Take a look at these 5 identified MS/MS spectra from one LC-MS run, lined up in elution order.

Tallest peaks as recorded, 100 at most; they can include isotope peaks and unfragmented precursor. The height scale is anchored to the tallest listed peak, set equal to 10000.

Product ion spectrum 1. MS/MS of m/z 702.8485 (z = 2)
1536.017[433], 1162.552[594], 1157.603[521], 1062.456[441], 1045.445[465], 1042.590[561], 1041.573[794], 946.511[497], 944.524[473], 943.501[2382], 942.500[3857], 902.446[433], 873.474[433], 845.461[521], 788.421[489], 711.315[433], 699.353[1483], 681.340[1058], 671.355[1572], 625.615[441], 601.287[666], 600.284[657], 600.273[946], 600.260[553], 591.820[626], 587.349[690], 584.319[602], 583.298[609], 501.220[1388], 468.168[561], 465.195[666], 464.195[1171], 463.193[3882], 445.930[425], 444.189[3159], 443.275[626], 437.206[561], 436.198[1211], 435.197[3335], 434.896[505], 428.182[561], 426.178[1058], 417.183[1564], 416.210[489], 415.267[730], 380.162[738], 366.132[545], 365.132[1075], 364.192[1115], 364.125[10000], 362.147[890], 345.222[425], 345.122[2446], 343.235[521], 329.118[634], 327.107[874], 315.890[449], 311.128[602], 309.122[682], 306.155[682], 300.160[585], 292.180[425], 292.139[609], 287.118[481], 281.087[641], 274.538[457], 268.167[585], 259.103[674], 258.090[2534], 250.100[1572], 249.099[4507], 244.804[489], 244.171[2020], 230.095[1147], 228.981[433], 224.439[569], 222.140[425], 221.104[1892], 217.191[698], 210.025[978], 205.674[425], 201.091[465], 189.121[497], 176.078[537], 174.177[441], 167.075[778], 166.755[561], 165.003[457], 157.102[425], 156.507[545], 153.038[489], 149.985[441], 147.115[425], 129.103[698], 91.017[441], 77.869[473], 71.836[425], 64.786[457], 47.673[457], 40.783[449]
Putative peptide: [-17.0265]-QHDVPC[+57.0215]SVVGVPK
Confidence: 99%
Mods: cyclisation to pyroglutamate on the N-terminus and carbamidomethylation on C6; Cleavages seen: 6 of 12; Order taken from the database: Q1-H2, C6-G10, V11-P12
Peaks accounted for:
m/z 147.115: y1+
m/z 343.235: y3+
m/z 845.461: y8+
m/z 942.500: y9+
m/z 1041.573: y10+
m/z 249.099: b2+
m/z 364.125: b3+
m/z 463.193: b4+
m/z 1062.456: b10+
m/z 129.103: y1-H2O+
m/z 1045.445: b10-NH3+
m/z 221.104: a2+
m/z 435.197: a4+
m/z 345.122: int. PC[+57.0215]S
m/z 444.189: int. VPC[+57.0215]S
m/z 600.284: int. PC[+57.0215]SVVG
m/z 250.100: b2+ isotope
m/z 365.132: b3+ isotope
m/z 366.132: b3+ 2nd isotope
m/z 436.198: a4+ isotope
m/z 464.195: b4+ isotope
m/z 465.195: b4+ 2nd isotope
m/z 943.501: y9+ isotope

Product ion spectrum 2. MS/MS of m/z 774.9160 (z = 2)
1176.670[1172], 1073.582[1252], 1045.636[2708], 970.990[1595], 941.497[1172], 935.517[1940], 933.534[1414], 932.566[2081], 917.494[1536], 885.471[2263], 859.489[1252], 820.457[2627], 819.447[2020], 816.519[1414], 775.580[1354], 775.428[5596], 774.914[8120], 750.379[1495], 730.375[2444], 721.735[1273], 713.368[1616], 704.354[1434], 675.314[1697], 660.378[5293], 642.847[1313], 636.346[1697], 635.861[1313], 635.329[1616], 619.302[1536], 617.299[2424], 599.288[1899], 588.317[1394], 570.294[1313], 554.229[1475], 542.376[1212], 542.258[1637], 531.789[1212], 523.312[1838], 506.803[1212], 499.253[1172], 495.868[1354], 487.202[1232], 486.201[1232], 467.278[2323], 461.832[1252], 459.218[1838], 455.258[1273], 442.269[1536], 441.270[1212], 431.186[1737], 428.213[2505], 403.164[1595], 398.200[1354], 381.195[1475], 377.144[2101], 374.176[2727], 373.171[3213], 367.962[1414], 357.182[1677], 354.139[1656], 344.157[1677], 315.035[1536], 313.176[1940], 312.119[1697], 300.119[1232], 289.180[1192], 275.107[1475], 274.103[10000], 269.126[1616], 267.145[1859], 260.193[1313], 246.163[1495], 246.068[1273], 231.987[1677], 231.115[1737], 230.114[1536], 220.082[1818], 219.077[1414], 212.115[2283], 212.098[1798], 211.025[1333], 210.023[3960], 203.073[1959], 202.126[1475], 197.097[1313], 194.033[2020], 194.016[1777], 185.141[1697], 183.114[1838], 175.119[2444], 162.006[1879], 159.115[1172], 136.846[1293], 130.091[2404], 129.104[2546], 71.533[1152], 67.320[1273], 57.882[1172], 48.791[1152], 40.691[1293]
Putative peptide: TGDVMILKSDQTLK
Confidence: 90%
Mods: none; Cleavages seen: 6 of 13; Order taken from the database: T1-D3, K8-T12, L13-K14
Peaks accounted for:
m/z 260.193: y2+
m/z 819.447: y7+
m/z 1045.636: y9+
m/z 523.312: y9++
m/z 1176.670: y10+
m/z 274.103: b3+
m/z 373.171: b4+
m/z 617.299: b6+
m/z 730.375: b7+
m/z 129.104: y1-H2O+
m/z 486.201: b5-H2O+
m/z 599.288: b6-H2O+
m/z 774.914: prec++
m/z 275.107: b3+ isotope

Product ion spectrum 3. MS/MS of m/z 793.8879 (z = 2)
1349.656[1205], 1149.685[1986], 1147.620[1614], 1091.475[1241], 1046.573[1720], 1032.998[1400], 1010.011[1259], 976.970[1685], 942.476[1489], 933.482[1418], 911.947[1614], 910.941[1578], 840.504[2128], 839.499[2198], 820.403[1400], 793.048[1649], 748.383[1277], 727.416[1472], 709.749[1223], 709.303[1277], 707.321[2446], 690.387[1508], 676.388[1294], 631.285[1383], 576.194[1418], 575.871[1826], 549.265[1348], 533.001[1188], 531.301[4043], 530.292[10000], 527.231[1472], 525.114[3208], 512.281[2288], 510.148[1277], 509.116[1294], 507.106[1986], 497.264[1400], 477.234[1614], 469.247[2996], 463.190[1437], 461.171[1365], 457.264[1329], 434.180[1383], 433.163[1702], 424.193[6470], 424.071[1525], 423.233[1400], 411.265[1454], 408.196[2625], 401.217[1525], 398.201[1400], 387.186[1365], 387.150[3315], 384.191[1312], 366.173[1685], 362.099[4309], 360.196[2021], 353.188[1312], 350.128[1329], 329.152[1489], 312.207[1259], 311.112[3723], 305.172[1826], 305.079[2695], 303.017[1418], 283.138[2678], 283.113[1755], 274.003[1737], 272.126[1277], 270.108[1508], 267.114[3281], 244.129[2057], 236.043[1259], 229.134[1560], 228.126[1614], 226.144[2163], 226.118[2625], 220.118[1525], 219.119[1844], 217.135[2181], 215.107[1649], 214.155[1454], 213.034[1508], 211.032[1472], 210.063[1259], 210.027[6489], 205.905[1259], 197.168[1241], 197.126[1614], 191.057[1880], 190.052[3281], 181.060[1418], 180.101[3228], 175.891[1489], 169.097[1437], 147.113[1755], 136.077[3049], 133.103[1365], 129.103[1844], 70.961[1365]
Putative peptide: [+42.0106]-M[+15.9949]DGVDATPLVPGQTK
Confidence: 99%
Mods: acetylation on the N-terminus and oxidation on M1; Cleavages seen: 8 of 14; Order taken from the database: A6-T7, P8-V10, P11-T14
Peaks accounted for:
m/z 147.113: y1+
m/z 530.292: y5+
m/z 839.499: y8+
m/z 190.052: b1+
m/z 305.079: b2+
m/z 362.099: b3+
m/z 461.171: b4+
m/z 576.194: b5+
m/z 129.103: y1-H2O+
m/z 512.281: y5-H2O+
m/z 840.504: y8+ isotope

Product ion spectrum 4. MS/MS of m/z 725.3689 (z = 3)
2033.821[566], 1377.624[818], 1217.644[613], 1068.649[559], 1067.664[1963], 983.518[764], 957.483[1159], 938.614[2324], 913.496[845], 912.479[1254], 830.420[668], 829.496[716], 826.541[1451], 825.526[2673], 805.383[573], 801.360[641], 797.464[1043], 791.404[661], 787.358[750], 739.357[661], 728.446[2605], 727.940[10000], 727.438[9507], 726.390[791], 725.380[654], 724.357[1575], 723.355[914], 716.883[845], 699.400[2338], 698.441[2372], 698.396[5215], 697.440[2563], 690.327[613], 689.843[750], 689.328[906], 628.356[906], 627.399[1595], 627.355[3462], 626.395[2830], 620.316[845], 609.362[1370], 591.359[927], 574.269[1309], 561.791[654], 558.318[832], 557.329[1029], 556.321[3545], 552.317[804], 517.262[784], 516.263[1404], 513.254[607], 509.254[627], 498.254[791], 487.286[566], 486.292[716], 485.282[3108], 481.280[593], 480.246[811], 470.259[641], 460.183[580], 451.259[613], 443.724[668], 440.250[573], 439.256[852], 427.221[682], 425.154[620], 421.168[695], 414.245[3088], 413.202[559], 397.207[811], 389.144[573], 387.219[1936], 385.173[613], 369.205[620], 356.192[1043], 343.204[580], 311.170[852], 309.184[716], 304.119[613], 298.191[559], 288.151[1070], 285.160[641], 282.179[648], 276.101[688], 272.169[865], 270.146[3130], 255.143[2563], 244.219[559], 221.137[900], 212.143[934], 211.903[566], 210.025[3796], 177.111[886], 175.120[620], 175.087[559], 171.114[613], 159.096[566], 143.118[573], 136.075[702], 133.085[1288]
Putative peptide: AALADMKQQYAADVAAAAAAPR
Confidence: 99%
Mods: none; Cleavages seen: 12 of 21; Order taken from the database: A1-Q9, Y10-A11
Peaks accounted for:
m/z 175.120: y1+
m/z 272.169: y2+
m/z 343.204: y3+
m/z 414.245: y4+
m/z 485.282: y5+
m/z 556.321: y6+
m/z 627.355: y7+
m/z 698.396: y8+
m/z 797.464: y9+
m/z 912.479: y10+
m/z 983.518: y11+
m/z 1217.644: y13+
m/z 957.483: b9+
m/z 1377.624: b13+
m/z 689.328: b13++
m/z 255.143: y2-NH3+
m/z 270.146: y6-NH3++
m/z 311.170: int. AAAP
m/z 421.168: int. YAAD
m/z 136.075: immonium Y
m/z 557.329: y6+ isotope
m/z 628.356: y7+ isotope
m/z 699.400: y8+ isotope

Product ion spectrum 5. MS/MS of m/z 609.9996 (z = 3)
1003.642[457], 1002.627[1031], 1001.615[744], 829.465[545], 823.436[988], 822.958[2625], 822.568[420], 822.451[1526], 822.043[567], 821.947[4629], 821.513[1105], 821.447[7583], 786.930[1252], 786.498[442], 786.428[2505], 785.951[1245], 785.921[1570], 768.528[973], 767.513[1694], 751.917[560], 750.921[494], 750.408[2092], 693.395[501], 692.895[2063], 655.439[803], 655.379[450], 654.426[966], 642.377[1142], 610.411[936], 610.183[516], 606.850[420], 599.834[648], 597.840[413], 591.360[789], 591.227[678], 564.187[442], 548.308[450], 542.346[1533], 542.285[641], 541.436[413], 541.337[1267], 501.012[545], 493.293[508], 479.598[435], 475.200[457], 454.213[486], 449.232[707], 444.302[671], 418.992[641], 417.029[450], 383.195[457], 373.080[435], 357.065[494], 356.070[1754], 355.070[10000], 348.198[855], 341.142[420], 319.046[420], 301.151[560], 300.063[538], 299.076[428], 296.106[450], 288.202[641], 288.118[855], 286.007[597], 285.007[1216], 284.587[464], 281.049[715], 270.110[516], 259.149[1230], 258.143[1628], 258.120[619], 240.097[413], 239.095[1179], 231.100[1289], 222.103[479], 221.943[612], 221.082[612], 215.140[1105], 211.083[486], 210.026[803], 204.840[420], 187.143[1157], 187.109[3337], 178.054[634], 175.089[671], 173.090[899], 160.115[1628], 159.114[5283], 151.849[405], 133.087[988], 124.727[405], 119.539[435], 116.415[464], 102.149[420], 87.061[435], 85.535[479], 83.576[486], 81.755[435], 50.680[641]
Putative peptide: SVAADTAQVEALIDRLR
Confidence: 99%
Mods: none; Cleavages seen: 9 of 16; Order taken from the database: S1-V2, Q8-V9, E10-D14, L16-R17
Peaks accounted for:
m/z 288.202: y2+
m/z 444.302: y3+
m/z 493.293: y8++
m/z 606.850: y10++
m/z 642.377: y11++
m/z 692.895: y12++
m/z 750.408: y13++
m/z 785.921: y14++
m/z 821.447: y15++
m/z 187.109: b2+
m/z 258.143: b3+
m/z 655.379: y5-NH3+
m/z 597.840: y10-H2O++
m/z 159.114: a2+
m/z 288.118: int. ADT
m/z 301.151: int. TAQ
m/z 693.395: y12++ isotope
m/z 786.428: y14++ isotope
m/z 786.930: y14++ 2nd isotope
m/z 821.947: y15++ isotope
m/z 822.451: y15++ 2nd isotope
m/z 822.958: y15++ 3rd isotope

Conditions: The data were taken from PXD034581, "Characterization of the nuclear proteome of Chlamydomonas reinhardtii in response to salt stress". The sample originates from Chlamydomonas reinhardtii. Experimental condition: strain: CC-503 cw92 mt+; material: cells; extract: nuclear proteins; medium: TAP medium; time: 24 h. The protein sample was treated with trypsin for digestion. The instrument in this experiment was maXis.